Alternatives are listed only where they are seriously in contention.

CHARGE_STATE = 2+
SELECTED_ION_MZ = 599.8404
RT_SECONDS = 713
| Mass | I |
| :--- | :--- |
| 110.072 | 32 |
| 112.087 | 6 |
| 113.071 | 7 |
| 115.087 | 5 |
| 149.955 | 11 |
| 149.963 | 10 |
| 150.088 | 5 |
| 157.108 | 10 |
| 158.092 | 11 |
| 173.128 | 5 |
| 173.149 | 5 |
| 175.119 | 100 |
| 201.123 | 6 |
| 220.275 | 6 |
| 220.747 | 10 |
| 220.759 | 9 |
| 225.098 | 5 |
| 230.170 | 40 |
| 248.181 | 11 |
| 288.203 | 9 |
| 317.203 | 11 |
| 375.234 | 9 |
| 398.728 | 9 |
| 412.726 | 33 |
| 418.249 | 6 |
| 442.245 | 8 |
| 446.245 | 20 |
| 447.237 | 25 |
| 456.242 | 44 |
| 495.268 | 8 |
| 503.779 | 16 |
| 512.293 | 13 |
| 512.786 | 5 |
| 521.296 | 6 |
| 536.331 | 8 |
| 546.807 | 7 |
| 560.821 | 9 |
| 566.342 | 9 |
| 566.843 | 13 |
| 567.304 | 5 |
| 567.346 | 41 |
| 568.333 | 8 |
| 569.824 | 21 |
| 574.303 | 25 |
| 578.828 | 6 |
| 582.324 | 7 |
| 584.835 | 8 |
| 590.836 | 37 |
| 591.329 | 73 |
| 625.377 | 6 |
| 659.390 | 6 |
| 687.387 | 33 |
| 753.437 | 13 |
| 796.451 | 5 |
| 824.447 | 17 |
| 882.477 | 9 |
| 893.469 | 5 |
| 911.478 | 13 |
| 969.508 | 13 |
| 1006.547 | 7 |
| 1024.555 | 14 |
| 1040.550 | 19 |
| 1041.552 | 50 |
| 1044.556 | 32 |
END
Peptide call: (+229.16)-SEQIHSLR (0.99)
Modifications: a TMT 6/10/11-plex tag on the N-terminus
Chemical formula: C48[13C]4H88N15[15N]O16
Calculated mass: 1197.6669 Da
Precursor mass error: -0.5 ppm
Source protein: Ferrous iron transport protein A (DQK91_19655, A0A6P1ZES1)
Order not fixed by the main ion series: none
Annotated peaks:
110.072 imm(H)
112.087 imm(R-NH3)
157.108 y1-H2O
158.092 y1-NH3
173.128 int SL-CO
175.119 y1
201.123 int SL
225.098 int HS
230.170 cleaved tag
288.203 y2
317.203 b1
375.234 y3
412.726 b5++
418.249 a2
446.245 b2
447.237 b6-H2O++
456.242 b6++
495.268 y4-NH3
503.779 b7-H2O++
512.293 y4
512.786 b7++
574.303 b3
590.836 prec-H2O++
591.329 prec-NH3++
625.377 y5
659.390 a4
687.387 b4
753.437 y6
796.451 a5
824.447 b5
882.477 y7
893.469 b6-H2O
911.478 b6
1006.547 b7-H2O
1024.555 b7

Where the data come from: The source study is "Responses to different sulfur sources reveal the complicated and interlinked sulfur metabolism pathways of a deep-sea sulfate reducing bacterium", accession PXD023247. The sample analysed here came from Oceanidesulfovibrio marinus. Sample details: run type: fraction series; strain: CS1; material: cells. Digestion was done with trypsin. Spectra were recorded on Q Exactive Plus using HCD fragmentation.